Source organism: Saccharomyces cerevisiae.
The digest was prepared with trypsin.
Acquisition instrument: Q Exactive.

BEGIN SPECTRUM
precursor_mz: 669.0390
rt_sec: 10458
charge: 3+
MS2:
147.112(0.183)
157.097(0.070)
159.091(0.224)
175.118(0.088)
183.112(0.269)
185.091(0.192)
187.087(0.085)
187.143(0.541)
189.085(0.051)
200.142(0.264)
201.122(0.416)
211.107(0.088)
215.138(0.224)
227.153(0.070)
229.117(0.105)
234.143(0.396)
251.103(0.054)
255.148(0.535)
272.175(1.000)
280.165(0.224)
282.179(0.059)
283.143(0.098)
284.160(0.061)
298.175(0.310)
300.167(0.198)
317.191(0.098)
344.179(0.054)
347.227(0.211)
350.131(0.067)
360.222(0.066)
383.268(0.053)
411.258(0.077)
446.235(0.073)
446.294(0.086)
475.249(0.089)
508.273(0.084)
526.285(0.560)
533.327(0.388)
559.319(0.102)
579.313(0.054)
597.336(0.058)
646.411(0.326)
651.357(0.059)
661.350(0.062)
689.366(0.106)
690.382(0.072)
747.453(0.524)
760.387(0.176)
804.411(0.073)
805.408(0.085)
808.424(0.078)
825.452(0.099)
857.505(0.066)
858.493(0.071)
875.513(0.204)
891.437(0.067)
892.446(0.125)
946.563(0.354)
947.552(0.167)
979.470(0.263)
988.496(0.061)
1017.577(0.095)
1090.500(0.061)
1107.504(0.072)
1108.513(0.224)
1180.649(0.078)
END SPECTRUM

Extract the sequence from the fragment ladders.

The uncharged mass of the precursor at m/z 669.0390 (3+) is 2004.095 Da.

For the y series, read from the C-terminus and start from water plus a proton (19.018):
y1 147.112: +128.094 = K
y2 234.143: +87.031 = S
y3 347.227: +113.084 = L/I
y4 446.294: +99.067 = V
y5 533.327: +87.033 = S
y6 646.411: +113.084 = L/I
y7 747.453: +101.042 = T
y8 875.513: +128.060 = Q
y9 946.563: +71.050 = A
y11 1180.649: +234.086 = possibly A + Y, or F + S, or M(+15.99) + S (order not shown)
Between the last y ion and the whole peptide (MH+): 824.45 = a gap, not read here

b series (read from the N-terminus; start 1.007, a proton):
b2 300.167: +299.160 = possibly L/I + W (order not shown)
b? 597.336: +297.169 = a gap, not read here
b? 825.452: +228.116 = possibly D + L/I, or E + V (order not shown)
b? 988.496: +163.044 = Y

Joining the ladders at b 988.496 and y 946.563: 71.05 = A

Together the steps give <299.160><297.169><228.116>YAAQTLSVLSK, with each open stretch written as its mass. Read L as L or I.

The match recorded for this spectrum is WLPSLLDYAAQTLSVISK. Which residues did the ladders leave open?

The gap of 299.160 is WL, calculated 299.163.
The gap of 297.169 is PSL, calculated 297.169.
The gap of 228.116 is LD, calculated 228.111.
Its calculated mass is 2004.093 Da, and the precursor gives 2004.095.

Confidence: 99%
Ions assigned: 147.11 y1; 157.10 internal PS-CO; 159.09 Imm-W; 183.11 internal SL-H2O; 185.09 internal PS; 201.12 internal SL; 215.14 y4-NH3++; 229.12 internal LD; 234.14 y2; 272.18 a2; 280.17 internal LPS-H2O; 298.18 internal LPS; 300.17 b2; 347.23 y3; 350.13 internal DYA; 411.26 internal LPSL; 446.29 y4; 526.29 internal PSLLD; 533.33 y5; 597.34 b5; 646.41 y6; 747.45 y7; 825.45 b7; 857.51 y8-H2O; 858.49 y8-NH3; 875.51 y8; 946.56 y9; 988.50 b8; 1017.58 y10; 1180.65 y11